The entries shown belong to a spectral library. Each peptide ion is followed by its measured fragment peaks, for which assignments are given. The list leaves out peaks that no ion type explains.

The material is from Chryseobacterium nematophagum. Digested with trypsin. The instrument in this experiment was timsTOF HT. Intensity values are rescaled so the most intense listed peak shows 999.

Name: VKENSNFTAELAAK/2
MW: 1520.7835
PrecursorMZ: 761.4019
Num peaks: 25
289.19 82 y3
357.21 53 b3
402.27 144 y4
451.72 45 b8-18^2
471.26 56 b4
531.31 44 y5
558.29 57 b5
602.35 71 y6
655.30 58 b6-17
679.83 49 b13-17^2
703.40 246 y7
819.39 65 b7
850.46 103 y8
1051.54 161 y10
1103.51 43 b10-17
1120.52 108 b10
1165.58 239 y11
1216.57 45 b11-17
1233.61 56 b11
1276.63 45 y12-18
1294.63 478 y12
1304.66 45 b12
1375.69 69 b13
1405.70 139 y13-17
1422.72 999 y13
P(correct): 0.99